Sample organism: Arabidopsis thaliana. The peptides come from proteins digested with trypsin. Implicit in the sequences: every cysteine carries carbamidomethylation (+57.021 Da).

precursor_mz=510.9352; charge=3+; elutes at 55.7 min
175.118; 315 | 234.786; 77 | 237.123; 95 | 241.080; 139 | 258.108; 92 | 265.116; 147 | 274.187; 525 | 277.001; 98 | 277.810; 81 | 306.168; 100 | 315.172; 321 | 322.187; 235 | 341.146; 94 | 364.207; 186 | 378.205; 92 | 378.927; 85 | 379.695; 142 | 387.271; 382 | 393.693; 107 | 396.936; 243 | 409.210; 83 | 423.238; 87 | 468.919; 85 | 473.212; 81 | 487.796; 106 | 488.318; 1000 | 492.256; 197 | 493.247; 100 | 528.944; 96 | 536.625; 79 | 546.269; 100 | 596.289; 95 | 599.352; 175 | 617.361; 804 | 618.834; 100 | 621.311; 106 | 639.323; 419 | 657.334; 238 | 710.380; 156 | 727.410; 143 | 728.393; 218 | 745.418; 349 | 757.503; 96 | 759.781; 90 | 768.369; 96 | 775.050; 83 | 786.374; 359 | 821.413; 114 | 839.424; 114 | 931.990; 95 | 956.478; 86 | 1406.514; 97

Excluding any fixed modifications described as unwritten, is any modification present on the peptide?
The answer is no.

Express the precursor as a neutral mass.
With 1.00728 as the proton mass, (m/z − 1.00728) × 3 = 1529.784 Da.

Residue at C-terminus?
Arginine [R].

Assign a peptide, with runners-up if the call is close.
ALHTSFEQETLVR - 0.99

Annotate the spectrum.
mz,ion
175.12,y1
258.11,int(EQ)
274.19,y2
322.19,b3
364.21,y6-H2O^2
387.27,y3
393.69,b7^2
423.24,b4
473.21,int(HTSF)
488.32,y4
492.26,b5-H2O
546.27,y9-NH3^2
599.35,y5-H2O
617.36,y5
639.32,b6-H2O
657.33,b6
727.41,y6-H2O
728.39,y6-NH3
745.42,y6
768.37,b7-H2O
786.37,b7

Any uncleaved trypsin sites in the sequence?
None were missed.

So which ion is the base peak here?
The ion observed at m/z 488.318 is y4. It represents the last 4 residues (TLVR), charge 1+.

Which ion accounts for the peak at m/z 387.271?
Peak m/z 387.271 -> y3: the last 3 residues (LVR), charge 1+.

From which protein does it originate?
AP-1 complex subunit gamma-2 (At1g60070, Q9ZUI6), residues 466 to 478; number of other genes with the same peptide: 3.